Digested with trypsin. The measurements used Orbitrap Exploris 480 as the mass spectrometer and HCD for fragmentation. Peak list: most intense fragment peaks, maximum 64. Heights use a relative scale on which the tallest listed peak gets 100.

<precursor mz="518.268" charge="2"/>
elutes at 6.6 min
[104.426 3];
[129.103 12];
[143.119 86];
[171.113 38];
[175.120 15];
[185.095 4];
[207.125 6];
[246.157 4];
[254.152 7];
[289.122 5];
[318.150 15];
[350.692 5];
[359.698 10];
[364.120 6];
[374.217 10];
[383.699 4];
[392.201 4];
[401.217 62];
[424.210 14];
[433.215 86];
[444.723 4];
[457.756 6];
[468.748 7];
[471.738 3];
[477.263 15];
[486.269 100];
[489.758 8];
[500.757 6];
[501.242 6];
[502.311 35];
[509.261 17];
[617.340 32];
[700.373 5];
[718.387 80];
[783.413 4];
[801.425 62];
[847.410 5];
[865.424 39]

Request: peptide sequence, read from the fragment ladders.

The precursor's neutral mass is 1034.521 Da, given m/z 518.268 and charge 2+.

y series, C-terminal residue first, counted from water plus a proton (19.018):
y1 175.120: +156.102 = R
y2 246.157: +71.037 = A
y3 374.217: +128.060 = Q
y4 502.311: +128.094 = K
y5 617.340: +115.029 = D
y6 718.387: +101.047 = T
y7 865.424: +147.037 = M(+15.99)
From the last y ion up to MH+: 170.10 = perhaps A + V, or G + L/I (order unknown)

Beginning at a proton (1.007), read the b ions from the N-terminus:
b2 171.113: +170.106 = perhaps A + V, or G + L/I (order unknown)
b3 318.150: +147.037 = M(+15.99)

Reading, N- to C-terminus: <170.106>M(ox)TDKQAR (unresolved stretches are given as masses).

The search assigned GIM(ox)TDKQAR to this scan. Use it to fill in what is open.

GI accounts for the 170.106 gap (calc. 170.106).
Calculated mass 1034.518 Da; observed 1034.521 Da.

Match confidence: confident, 99%
Annotated peaks:
175.120  y1
246.157  y2
374.217  y3
502.311  y4
617.340  y5
718.387  y6
359.698  y6²⁺
865.424  y7
433.215  y7²⁺
489.758  y8²⁺
171.113  b2
318.150  b3
700.373  y6-H2O
350.692  y6-H2O²⁺
801.425  y7-CH4SO
847.410  y7-H2O
401.217  y7-CH4SO²⁺
424.210  y7-H2O²⁺
457.756  y8-CH4SO²⁺
254.152  b3-CH4SO
143.119  a2
486.269  precursor-CH4SO²⁺
509.261  precursor-H2O²⁺
364.120  internal M(ox)TD